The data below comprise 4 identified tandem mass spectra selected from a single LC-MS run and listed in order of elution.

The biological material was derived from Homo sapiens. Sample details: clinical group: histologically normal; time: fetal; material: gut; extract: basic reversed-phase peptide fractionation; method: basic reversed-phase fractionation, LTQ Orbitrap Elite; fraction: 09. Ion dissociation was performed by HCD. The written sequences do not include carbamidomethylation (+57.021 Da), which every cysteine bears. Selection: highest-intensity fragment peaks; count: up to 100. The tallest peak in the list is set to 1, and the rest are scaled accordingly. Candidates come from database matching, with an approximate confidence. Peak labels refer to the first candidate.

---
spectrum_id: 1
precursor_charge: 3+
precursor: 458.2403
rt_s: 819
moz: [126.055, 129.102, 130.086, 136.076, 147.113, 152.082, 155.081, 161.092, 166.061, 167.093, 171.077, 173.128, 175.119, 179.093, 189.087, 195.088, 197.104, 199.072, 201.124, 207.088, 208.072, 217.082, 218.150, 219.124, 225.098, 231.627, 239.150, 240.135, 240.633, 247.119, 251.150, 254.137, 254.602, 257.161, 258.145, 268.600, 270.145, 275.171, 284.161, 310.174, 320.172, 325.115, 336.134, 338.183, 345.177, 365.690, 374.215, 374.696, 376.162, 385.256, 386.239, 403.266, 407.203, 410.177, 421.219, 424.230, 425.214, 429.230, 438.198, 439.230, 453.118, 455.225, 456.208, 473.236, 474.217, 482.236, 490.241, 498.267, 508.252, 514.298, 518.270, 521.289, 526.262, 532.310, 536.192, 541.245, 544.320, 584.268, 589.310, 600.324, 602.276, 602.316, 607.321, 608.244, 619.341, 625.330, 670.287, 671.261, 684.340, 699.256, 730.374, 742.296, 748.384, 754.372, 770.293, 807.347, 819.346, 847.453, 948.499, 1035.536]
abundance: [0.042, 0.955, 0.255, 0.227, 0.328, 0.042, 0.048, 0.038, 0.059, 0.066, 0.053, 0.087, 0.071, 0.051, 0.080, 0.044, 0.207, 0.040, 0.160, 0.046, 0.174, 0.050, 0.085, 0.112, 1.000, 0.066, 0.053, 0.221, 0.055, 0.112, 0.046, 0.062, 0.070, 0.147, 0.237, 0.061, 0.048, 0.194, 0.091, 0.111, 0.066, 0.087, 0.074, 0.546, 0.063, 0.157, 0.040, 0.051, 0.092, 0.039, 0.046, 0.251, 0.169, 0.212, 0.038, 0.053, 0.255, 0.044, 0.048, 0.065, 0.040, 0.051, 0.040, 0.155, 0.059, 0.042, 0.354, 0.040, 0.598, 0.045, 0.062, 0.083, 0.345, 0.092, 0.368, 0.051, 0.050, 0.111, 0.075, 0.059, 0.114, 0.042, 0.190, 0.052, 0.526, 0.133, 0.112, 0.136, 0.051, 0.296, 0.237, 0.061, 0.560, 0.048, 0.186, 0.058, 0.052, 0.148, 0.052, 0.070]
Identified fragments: y_1-H2O 129.10, y_1-NH3 130.09, y_1 147.11, ST-CO internal 161.09, ST-H2O internal 171.08, LS-CO internal 173.13, ST internal 189.09, a_2 197.10, ES-H2O internal 199.07, LS internal 201.12, b_2-H2O 207.09, ES internal 217.08, b_2 225.10, HL internal 251.15, y_2-H2O 257.16, y_2-NH3 258.15, y_2 275.17, y_5^2 310.17, b_3-H2O 320.17, b_3 338.18, SEK internal 345.18, y_6-H2O^2 365.69, y_6^2 374.70, y_3-H2O 385.26, y_3-NH3 386.24, y_3 403.27, b_4-H2O 407.20, y_7^2 424.23, b_4 425.21, y_11^3 429.23, HLST internal 439.23, SEKQ internal 473.24, ESEK internal 474.22, a_5 498.27, b_5-H2O 508.25, y_4-H2O 514.30, y_9^2 518.27, b_5 526.26, y_4 532.31, y_5-NH3 602.32, b_6-H2O 607.32, y_5 619.34, b_6 625.33, y_6-H2O 730.37, y_6 748.38, b_7 754.37, y_7 847.45, y_8 948.50, y_9 1035.54
Assignment: SHLSTVESEKQK (near certain)
Matched intensity: 65% | Protein: Kinesin light chain 4 (KLC4, Q9NSK0)

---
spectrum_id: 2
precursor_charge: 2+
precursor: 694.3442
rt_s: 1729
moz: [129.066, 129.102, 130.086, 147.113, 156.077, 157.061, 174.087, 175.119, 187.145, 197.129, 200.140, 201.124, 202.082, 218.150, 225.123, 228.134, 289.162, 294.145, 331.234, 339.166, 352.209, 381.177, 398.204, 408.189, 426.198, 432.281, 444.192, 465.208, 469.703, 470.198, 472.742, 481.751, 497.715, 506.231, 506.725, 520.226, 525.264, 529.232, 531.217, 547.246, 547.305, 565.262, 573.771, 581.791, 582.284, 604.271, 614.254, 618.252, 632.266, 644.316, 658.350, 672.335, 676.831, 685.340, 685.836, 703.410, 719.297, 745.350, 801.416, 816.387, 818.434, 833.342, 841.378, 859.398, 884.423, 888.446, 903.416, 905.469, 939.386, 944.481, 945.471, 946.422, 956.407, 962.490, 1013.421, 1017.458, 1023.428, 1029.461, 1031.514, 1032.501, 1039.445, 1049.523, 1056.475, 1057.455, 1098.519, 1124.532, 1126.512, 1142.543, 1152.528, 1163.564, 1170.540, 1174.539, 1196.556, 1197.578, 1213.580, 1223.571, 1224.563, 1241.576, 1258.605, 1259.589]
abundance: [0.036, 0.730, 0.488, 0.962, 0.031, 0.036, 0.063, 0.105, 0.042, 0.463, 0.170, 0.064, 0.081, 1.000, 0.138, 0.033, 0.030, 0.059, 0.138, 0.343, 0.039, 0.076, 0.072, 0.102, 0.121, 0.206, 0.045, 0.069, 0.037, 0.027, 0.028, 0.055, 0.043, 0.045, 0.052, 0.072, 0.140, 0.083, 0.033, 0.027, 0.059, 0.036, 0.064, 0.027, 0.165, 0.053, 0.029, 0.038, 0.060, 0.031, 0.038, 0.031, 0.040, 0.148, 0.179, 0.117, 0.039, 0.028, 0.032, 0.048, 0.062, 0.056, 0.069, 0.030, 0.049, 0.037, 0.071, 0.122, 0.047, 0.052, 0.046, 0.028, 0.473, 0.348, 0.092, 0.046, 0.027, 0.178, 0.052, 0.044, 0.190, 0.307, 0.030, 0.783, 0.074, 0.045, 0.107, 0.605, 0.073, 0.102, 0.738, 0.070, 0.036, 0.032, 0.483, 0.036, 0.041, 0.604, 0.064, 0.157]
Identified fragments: y_1-H2O 129.10, y_1-NH3 130.09, y_1 147.11, NS-CO internal 174.09, a_2 197.13, y_2-H2O 200.14, y_2-NH3 201.12, NS internal 202.08, y_2 218.15, b_2 225.12, IN internal 228.13, y_3 331.23, b_3 339.17, y_6^2 352.21, a_4 398.20, b_4-H2O 408.19, b_4 426.20, y_4 432.28, b_5-H2O 465.21, b_9-H2O^2 469.70, b_9-NH3^2 470.20, y_9-H2O^2 472.74, y_9^2 481.75, b_10-H2O^2 520.23, y_10^2 525.26, b_10^2 529.23, y_5 547.31, y_11-NH3^2 573.77, y_11^2 582.28, precursor-H2O^2 685.34, precursor-NH3^2 685.84, y_6 703.41, y_7-NH3 801.42, y_7 818.43, b_8 841.38, y_8-NH3 888.45, y_8 905.47, b_9-NH3 939.39, y_9-H2O 944.48, y_9-NH3 945.47, b_9 956.41, y_9 962.49, a_10 1029.46, y_10-H2O 1031.51, y_10-NH3 1032.50, b_10-H2O 1039.45, y_10 1049.52, b_10 1057.46, a_11 1142.54, b_11-H2O 1152.53, y_11 1163.56, b_11 1170.54, a_12 1213.58, b_12-H2O 1223.57, b_12 1241.58
Assignment: (-17.03)-QINSGSDRDTLAK (near certain)
Matched intensity: 84% | Protein: Calcium-activated chloride channel regulator 1 (CLCA1, A8K7I4)

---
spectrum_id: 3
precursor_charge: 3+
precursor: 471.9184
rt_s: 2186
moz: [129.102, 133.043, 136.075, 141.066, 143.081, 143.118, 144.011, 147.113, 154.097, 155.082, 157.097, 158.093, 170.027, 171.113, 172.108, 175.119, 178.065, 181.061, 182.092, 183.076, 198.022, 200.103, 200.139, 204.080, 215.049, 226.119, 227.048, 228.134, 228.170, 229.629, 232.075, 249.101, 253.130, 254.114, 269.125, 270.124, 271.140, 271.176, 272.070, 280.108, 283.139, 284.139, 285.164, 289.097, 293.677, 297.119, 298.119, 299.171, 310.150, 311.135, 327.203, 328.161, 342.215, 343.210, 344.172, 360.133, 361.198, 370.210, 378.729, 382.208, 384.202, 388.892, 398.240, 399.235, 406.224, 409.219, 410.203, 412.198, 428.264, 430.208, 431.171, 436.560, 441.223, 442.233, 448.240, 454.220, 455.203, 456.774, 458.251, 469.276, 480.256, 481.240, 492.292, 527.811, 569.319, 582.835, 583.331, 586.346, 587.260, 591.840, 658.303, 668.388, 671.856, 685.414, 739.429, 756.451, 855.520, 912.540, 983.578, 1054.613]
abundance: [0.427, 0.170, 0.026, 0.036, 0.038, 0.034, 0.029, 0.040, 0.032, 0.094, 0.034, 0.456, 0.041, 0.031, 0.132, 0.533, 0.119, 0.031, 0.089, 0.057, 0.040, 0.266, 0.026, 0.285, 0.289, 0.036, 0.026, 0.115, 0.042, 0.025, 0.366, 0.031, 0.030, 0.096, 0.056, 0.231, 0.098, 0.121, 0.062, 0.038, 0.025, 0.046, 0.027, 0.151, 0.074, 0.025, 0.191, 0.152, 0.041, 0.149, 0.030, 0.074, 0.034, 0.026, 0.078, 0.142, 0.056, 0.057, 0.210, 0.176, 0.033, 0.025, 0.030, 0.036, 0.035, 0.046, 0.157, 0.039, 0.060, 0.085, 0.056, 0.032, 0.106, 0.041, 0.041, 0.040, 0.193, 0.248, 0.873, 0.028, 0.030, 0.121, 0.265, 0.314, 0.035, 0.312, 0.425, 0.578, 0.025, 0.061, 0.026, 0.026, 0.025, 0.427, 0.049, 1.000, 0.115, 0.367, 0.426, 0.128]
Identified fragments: GV-CO internal 129.10, Imm-C(cam) 133.04, AA internal 143.08, VA-CO internal 143.12, GV internal 157.10, y_1-NH3 158.09, VA internal 171.11, QA-CO internal 172.11, y_1 175.12, QA internal 200.10, a_2 204.08, AGV internal 228.13, VK internal 228.17, y_3^2 229.63, b_2 232.08, QAA internal 271.14, PW internal 284.14, y_4-NH3^2 285.16, CQ internal 289.10, y_4^2 293.68, AAGV internal 299.17, GVAV internal 327.20, QAAG internal 328.16, y_5^2 343.21, y_2-NH3 344.17, b_3 360.13, y_2 361.20, y_6^2 378.73, y_7^2 428.26, b_4 431.17, y_3-NH3 441.22, y_12^3 448.24, y_8^2 456.77, y_3 458.25, y_9^2 492.29, y_10^2 527.81, y_4-NH3 569.32, y_11-NH3^2 583.33, y_4 586.35, y_11^2 591.84, b_7 658.30, y_5-NH3 668.39, y_12^2 671.86, y_5 685.41, y_6-NH3 739.43, y_6 756.45, y_7 855.52, y_8 912.54, y_9 983.58, y_10 1054.61
Assignment: ACQAAGVAVKPWR (near certain)
Matched intensity: 73% | Protein: IgGFc-binding protein (FCGBP, Q9Y6R7)

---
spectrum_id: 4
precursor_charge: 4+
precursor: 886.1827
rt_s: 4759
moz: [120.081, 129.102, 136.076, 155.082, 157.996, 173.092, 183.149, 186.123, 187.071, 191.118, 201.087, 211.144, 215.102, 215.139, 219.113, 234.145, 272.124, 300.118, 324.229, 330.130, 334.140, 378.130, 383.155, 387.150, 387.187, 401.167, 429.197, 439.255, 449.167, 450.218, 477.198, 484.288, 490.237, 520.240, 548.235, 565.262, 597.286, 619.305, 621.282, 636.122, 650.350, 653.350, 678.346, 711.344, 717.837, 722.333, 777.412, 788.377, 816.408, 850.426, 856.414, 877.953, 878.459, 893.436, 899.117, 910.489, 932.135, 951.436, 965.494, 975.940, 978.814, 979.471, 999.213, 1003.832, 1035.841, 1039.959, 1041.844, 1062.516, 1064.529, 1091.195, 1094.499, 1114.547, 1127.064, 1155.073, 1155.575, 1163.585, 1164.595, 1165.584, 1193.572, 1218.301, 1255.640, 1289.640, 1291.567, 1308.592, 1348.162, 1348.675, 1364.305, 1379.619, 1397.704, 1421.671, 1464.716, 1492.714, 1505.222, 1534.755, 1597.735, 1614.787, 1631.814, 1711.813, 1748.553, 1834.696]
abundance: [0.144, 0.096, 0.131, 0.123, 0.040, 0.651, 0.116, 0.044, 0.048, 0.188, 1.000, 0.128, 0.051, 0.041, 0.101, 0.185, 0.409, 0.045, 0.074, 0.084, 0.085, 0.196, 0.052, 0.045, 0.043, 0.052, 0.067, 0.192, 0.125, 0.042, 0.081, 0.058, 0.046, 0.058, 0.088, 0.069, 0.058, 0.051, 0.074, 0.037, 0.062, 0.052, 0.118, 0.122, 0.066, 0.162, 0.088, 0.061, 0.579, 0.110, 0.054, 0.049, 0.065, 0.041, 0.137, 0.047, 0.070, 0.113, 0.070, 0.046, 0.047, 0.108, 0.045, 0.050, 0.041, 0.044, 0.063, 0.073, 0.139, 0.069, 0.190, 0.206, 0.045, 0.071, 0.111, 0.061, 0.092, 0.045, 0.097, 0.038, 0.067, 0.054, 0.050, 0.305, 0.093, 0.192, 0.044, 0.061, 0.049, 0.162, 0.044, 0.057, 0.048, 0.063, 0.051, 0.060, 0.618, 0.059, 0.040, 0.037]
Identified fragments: Imm-F 120.08, y_1-H2O 129.10, Imm-Y 136.08, a_2 173.09, IP-CO internal 183.15, GK internal 186.12, GE internal 187.07, AF-CO internal 191.12, b_2 201.09, IP internal 211.14, DV internal 215.10, AF internal 219.11, y_2 234.15, b_3 272.12, IPL internal 324.23, DDV internal 330.13, AFD internal 334.14, FDD internal 378.13, VGET internal 387.19, DDVV internal 429.20, PLLD internal 439.26, AFDD internal 449.17, y_4 450.22, FDDV internal 477.20, y_9^2 490.24, y_11^2 597.29, y_6 621.28, PLLDVD internal 653.35, y_13^2 711.34, y_7 722.33, y_15^2 816.41, y_8 850.43, y_25^3 899.12, y_26^3 932.14, y_9 979.47, y_29^3 1041.84, y_19^2 1062.52, y_10 1094.50, y_31^3 1114.55, y_21^2 1155.07, y_21^2 13C 1155.58, y_11 1193.57, y_12-NH3 1291.57, y_12 1308.59, y_25^2 1348.16, y_25^2 13C 1348.68, y_26^2 1397.70, y_13 1421.67, y_14 1534.76, y_15-NH3 1614.79, y_15 1631.81
Assignment: AEAFDDVVGETVGKTDYIPLLDVDEKTGNSESK (near certain)
Matched intensity: 74% | Protein: Microtubule-associated protein 4 (MAP4, P27816)